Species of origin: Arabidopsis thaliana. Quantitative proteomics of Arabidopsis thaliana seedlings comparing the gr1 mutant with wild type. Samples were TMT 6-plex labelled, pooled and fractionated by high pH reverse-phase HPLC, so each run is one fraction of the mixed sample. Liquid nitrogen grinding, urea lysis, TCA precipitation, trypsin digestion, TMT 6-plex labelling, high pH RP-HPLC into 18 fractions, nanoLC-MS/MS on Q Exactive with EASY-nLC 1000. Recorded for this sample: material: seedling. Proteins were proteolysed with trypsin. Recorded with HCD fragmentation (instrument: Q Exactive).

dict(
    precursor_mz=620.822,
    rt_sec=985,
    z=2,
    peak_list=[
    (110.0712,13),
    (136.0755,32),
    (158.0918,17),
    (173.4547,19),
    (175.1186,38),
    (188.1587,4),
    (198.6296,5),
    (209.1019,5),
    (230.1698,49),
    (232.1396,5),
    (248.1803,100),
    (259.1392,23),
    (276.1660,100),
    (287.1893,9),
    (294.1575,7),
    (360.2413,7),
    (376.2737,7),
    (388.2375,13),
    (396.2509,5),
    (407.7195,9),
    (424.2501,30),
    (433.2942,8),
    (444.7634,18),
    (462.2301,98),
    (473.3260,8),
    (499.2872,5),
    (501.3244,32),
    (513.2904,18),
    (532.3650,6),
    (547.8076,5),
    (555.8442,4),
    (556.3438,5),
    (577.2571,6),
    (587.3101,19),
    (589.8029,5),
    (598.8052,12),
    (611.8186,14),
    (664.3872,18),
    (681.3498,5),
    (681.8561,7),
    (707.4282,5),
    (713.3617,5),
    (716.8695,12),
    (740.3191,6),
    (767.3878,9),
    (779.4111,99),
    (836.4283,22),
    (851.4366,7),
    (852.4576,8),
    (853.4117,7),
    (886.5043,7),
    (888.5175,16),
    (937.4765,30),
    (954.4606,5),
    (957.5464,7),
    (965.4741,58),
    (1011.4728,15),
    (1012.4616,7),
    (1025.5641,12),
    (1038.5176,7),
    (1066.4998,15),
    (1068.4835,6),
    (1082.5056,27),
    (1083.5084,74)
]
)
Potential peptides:
#1 [TMT6plex]-GTLYDGETR, 99%
Molecular formula: C50[13C]4H86N13[15N]O19; Cleavages seen: 8 of 8; Observed mass: 1239.629 Da; Order taken from the database: none
Peak assignments:
m/z 136.0755: imm(Y)
m/z 158.0918: y1-NH3
m/z 175.1186: y1
m/z 230.1698: intact tag
m/z 259.1392: y2-NH3
m/z 276.1660: y2
m/z 287.1893: b1
m/z 360.2413: a2
m/z 388.2375: b2
m/z 462.2301: y4
m/z 473.3260: a3
m/z 501.3244: b3
m/z 577.2571: y5
m/z 611.8186: precursor-H2O^2
m/z 664.3872: b4
m/z 740.3191: y6
m/z 779.4111: b5
m/z 836.4283: b6
m/z 853.4117: y7
m/z 937.4765: a7
m/z 954.4606: y8
m/z 965.4741: b7